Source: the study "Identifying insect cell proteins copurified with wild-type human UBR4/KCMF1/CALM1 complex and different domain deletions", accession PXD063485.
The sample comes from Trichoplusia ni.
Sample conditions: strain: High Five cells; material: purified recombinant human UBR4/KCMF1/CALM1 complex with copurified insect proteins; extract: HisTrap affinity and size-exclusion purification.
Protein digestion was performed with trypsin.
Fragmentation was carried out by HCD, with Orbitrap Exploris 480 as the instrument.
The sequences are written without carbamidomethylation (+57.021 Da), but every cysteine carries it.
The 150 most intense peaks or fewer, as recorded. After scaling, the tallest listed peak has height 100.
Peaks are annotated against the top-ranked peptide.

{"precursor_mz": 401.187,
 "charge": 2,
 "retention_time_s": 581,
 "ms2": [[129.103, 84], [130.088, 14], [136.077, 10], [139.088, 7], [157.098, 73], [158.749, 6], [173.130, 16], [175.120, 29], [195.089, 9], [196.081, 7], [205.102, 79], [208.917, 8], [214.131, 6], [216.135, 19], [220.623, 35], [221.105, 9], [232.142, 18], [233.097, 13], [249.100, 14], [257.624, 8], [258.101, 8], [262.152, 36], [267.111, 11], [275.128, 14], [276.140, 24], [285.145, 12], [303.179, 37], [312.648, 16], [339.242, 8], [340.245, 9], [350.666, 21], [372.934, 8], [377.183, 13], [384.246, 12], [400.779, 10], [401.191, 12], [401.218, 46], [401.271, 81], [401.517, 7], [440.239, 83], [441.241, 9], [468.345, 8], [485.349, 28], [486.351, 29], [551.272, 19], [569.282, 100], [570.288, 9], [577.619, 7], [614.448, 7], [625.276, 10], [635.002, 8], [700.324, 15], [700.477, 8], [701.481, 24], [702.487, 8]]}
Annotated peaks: 175.120 -> y1; 205.102 -> a2; 214.131 -> y2-H2O; 220.623 -> y4++; 232.142 -> y2; 233.097 -> b2; 249.100 -> int EH-H2O; 267.111 -> int EH; 276.140 -> y5-H2O++; 285.145 -> y5++; 303.179 -> y3; 350.666 -> y6++; 401.191 -> p++; 440.239 -> y4; 441.241 -> y4 iso1; 551.272 -> y5-H2O; 569.282 -> y5; 570.288 -> y5 iso1; 700.324 -> y6
Top candidate: TMEHAGR
ID confidence: confident, 99%
Alternative assignments: none found
Mods: none
Elemental formula: C31H52N12O11S
Intensity explained: 45%
Bonds covered: 6 of 6
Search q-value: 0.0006
Measured neutral mass: 800.359 Da
Residues the ladder does not order: none